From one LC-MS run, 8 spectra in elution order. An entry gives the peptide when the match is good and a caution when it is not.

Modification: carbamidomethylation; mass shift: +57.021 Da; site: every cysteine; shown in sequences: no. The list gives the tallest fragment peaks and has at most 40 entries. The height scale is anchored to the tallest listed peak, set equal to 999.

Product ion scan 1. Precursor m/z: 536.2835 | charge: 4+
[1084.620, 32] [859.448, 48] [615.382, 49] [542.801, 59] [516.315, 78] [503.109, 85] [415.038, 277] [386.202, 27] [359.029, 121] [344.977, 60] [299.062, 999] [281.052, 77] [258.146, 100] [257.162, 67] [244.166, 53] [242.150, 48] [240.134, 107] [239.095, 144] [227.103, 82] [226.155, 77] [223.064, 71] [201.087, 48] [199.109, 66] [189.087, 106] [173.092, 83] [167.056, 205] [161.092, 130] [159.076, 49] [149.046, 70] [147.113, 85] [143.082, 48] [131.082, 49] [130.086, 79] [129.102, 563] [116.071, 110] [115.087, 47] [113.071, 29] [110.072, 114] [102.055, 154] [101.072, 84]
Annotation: y1 +K at 147.113, y4 +LQQ at 516.315, y5 +V at 615.382, y7 +DE at 859.448, y9 +PK at 1084.620, y9++ at 542.801, b2 +TS at 189.087, y1-H2O at 129.102, y1-NH3 at 130.086, y2-H2O at 257.162, y2-NH3 at 258.146, y3-NH3 at 386.202, a2 at 161.092, immonium Q at 101.072, immonium E at 102.055
Call: TSEQKKEPEPKDEVLQQK selected as M+1
Confidence: 0.90
Close rivals: none close

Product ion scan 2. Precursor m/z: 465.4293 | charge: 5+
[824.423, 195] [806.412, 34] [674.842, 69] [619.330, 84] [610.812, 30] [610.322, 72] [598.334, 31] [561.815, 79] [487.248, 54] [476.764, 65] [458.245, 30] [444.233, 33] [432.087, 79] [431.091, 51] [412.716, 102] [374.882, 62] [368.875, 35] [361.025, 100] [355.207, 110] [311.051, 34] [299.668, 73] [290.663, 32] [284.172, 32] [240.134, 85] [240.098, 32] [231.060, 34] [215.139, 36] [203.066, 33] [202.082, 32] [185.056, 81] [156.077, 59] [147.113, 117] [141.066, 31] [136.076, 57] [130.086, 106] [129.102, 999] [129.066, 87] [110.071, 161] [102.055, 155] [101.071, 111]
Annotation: y1 +K at 147.113, y2 +H at 284.172, y3 +A at 355.207, y5 +DK at 598.334, y5++ at 299.668, y7 +PE at 824.423, y7++ at 412.716, y8++ +K at 476.764, y10++ +GI at 561.815, y10+++ at 374.882, y11++ +D at 619.330, y1-H2O at 129.102, y1-NH3 at 130.086, y5-H2O++ at 290.663, y7-H2O at 806.412, y11-H2O++ at 610.322, y11-NH3++ at 610.812, y12-NH3++ at 674.842, a2 at 202.082, int DD-CO at 203.066, int DD at 231.060, immonium Q at 101.071, immonium E at 102.055, immonium H at 110.071
Call: NDDDQKIEQDGIKPEDKAHK
Confidence: 0.90
Close rivals: none close

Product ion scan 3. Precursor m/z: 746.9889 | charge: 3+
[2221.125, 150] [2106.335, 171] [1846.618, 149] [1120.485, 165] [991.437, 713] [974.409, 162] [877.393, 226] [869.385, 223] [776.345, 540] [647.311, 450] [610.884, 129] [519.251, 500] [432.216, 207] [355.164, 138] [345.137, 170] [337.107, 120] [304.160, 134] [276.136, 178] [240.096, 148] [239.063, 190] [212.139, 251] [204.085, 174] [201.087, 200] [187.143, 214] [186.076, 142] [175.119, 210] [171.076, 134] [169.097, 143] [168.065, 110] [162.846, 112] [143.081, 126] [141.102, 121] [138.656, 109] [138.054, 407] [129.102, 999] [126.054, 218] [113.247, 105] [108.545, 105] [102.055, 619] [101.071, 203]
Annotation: y1 +R at 175.119, y2 +E at 304.160, y3 +Q at 432.216, y4 +S at 519.251, y5 +Q at 647.311, y6 +E at 776.345, y7 +T at 877.393, y8 +N at 991.437, y9 +E at 1120.485, y8-NH3 at 974.409, int ENT at 345.137, immonium Q at 101.071, immonium E at 102.055
Call: [+43.0058]-MKPAM[+15.9949]ETAAEENTEQSQER
Confidence: 0.60
Close rivals: [+43.0058]-M[+15.9949]KPAMETAAEENTEQSQER (0.35)
The site of the modification is ambiguous.

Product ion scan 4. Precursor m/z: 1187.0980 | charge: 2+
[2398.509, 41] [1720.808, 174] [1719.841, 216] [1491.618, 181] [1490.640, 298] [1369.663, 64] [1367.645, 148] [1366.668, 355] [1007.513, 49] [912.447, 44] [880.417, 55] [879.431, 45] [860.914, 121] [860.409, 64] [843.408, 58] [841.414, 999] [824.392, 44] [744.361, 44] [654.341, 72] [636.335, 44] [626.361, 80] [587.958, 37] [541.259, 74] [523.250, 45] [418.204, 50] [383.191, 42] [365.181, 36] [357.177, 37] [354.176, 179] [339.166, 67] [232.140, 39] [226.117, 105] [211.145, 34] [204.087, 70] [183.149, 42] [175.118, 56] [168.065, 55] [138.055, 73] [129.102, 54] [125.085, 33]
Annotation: y1 +R at 175.118, y2 +G at 232.140, y4 +GQ[+0.9840] at 418.204, y7 +PTQ at 744.361, y8 +P at 841.414, y9 +A at 912.447, y14 at 1366.668, y17 +PQQ at 1719.841, y17++ at 860.409, b2 +LP at 211.145, b7 at 654.341, b10 +PQQ at 1007.513, y8-NH3 at 824.392, b7-H2O at 636.335, a2 at 183.149, int PQ at 226.117, int PQQ at 354.176, int PTSA at 357.177, int PSPT at 383.191, int PSPTSA at 541.259, y17++ 13C at 860.914
Call: LPSPTSAPQQPASQAAPPTQGQ[+0.9840]GR
Confidence: 0.85
Close rivals: none of these (0.15)

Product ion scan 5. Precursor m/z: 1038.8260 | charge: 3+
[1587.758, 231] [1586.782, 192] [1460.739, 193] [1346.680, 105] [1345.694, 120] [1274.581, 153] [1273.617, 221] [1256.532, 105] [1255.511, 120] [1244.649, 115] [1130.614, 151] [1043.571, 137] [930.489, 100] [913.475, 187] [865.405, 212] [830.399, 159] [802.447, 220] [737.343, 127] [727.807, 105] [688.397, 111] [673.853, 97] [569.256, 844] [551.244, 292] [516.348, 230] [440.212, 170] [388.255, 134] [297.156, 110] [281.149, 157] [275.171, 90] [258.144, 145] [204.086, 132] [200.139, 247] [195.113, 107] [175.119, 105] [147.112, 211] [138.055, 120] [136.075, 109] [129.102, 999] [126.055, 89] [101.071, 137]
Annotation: y1 +K at 147.112, y2 +Q at 275.171, y3 +L at 388.255, y4 +K at 516.348, y6 +GD at 688.397, y7 +N at 802.447, y8 +Q at 930.489, y9 +L at 1043.571, y10 +S at 1130.614, y11 +N at 1244.649, y12 +T at 1345.694, y13 +D at 1460.739, y23++ at 1273.617, b4 at 440.212, b5 +E at 569.256, b7 +PA at 737.343, b8 +Q at 865.405, b11 +CTE at 1255.511, b13++ +QA at 727.807, y1-H2O at 129.102, y2-NH3 at 258.144, y8-NH3 at 913.475, b5-H2O at 551.244, int AK at 200.139, int PAQ at 297.156, immonium Q at 101.071
Call: [-17.0265]-QEAKEPAQCTEQATVDTNSLQNGDKLQK
Confidence: 0.99
Close rivals: none close

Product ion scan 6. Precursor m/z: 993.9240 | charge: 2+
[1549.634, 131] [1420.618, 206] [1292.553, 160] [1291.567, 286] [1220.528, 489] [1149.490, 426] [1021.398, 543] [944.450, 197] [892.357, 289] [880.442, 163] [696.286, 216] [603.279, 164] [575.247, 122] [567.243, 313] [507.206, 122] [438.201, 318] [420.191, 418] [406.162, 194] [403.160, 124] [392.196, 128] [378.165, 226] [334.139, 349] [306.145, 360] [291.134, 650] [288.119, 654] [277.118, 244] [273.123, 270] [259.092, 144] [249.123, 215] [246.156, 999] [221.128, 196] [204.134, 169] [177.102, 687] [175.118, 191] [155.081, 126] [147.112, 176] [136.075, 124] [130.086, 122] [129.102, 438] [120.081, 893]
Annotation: y1 +R at 175.118, y2 +A at 246.156, y5 +NQD at 603.279, y7 +CE at 892.357, y8 +E at 1021.398, y9 +K at 1149.490, y9++ at 575.247, y10 +A at 1220.528, y11 +A at 1291.567, y12 +E at 1420.618, y13 +E at 1549.634, b2 +[+42.0106]-FT at 291.134, b3 +F at 438.201, b4 +E at 567.243, b5 +E at 696.286, b2-H2O at 273.123, b3-H2O at 420.191, int TF-CO at 221.128, int TF at 249.123, int EE at 259.092, int FE at 277.118, int TFE at 378.165, int FEE at 406.162, int TFEE at 507.206, immonium F at 120.081
Call: [+42.0106]-FTFEEAAKECENQDAR
Confidence: 0.99
Close rivals: none close

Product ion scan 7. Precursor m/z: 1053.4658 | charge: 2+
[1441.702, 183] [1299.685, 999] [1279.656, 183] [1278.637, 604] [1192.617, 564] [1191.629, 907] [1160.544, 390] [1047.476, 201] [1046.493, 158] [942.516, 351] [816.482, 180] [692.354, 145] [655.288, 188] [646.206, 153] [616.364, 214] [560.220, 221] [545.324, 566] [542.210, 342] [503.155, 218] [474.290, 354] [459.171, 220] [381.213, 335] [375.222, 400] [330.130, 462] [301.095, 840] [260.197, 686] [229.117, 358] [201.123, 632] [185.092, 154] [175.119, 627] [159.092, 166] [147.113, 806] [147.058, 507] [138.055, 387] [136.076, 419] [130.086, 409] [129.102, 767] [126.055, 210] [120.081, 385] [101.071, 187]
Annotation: y1 +K at 147.113, y2 +L at 260.197, y3 +D at 375.222, y4 +V at 474.290, y5 +A at 545.324, y6 +A at 616.364, y8 +SL at 816.482, y11 +PDY at 1191.629, y12 +S at 1278.637, y13 +Y at 1441.702, y1-H2O at 129.102, y1-NH3 at 130.086, b3-H2O at 301.095, b5-H2O at 503.155, int SP at 185.092, int SL at 201.123, int DL at 229.117, immonium Y at 136.076
Call: [+43.0058]-GSMSDGSYSPDYSLAAVDLK
Confidence: 0.99
Close rivals: none close

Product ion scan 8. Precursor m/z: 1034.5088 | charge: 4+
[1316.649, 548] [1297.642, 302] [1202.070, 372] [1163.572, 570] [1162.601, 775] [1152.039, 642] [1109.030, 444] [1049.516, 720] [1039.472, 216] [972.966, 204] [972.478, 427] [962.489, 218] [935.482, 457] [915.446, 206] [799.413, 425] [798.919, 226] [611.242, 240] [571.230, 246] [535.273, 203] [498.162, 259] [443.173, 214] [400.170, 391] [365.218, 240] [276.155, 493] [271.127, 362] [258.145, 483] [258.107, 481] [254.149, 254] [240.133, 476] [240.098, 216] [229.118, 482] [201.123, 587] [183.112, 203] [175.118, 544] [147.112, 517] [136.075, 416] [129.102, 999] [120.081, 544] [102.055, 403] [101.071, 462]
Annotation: y1 +K at 147.112, y2 +E at 276.155, y12 at 1316.649, y18++ at 972.478, y22++ at 1152.039, b2 +LS at 201.123, b9 at 1049.516, b10 +L at 1162.601, y1-H2O at 129.102, y2-H2O at 258.145, b2-H2O at 183.112, b3-H2O at 254.149, int VE at 229.118, int EQ-H2O at 240.098, int EQ at 258.107, int PSEE at 443.173, int PSEEQ at 571.230, immonium Q at 101.071, immonium E at 102.055, immonium F at 120.081, immonium Y at 136.075
Call: LSAEYEKVELPSEEQVSGSQGPSEEKPAPLATEVFDEK selected as M+1
Confidence: 0.55
Close rivals: none of these (0.45)

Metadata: The sample was sourced from Homo sapiens. Sample details: run type: fraction series; material: post-mortem brain tissue; clinical group: dementia; fraction: ERLIC fraction 12. The proteins underwent trypsin digestion. Precursors were fragmented using HCD.